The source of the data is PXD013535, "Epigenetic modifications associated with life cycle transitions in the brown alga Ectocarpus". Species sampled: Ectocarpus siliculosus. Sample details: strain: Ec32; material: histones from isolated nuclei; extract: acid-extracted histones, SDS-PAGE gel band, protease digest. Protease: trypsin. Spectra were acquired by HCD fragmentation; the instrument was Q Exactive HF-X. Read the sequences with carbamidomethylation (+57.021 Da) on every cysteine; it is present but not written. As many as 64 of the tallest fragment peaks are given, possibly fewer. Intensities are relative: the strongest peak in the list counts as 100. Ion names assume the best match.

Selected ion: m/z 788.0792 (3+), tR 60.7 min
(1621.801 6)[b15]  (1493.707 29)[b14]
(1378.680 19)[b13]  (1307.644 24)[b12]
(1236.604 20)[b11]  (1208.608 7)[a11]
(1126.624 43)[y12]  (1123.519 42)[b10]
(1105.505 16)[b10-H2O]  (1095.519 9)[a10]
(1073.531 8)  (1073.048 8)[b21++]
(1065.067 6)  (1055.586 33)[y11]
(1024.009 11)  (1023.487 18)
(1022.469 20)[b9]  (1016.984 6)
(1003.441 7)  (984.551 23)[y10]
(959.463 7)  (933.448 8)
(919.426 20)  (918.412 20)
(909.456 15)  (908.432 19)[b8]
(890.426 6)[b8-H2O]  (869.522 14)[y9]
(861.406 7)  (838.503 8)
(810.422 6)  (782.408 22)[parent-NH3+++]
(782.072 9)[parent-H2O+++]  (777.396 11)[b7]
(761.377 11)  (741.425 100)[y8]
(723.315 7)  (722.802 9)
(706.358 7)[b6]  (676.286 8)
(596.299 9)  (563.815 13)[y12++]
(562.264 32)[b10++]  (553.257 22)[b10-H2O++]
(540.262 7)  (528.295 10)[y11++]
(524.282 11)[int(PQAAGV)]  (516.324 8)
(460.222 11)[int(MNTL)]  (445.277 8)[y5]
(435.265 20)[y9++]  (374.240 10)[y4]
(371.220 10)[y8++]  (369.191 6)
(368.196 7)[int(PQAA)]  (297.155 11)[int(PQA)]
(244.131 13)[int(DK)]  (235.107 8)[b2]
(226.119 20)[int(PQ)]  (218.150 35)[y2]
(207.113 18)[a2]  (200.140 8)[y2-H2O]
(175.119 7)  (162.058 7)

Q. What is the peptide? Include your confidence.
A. AYSLRDAMNTLAADKPQAAGVAK
Estimated confidence: confident, 99%

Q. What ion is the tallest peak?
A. m/z 741.425 corresponds to y8, i.e. the last 8 residues (PQAAGVAK), charge 1+.

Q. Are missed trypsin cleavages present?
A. Number missed: 1, directly after R5.

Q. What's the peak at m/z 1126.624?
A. m/z 1126.624 is labelled y12, which refers to the last 12 residues (AADKPQAAGVAK), charge 1+.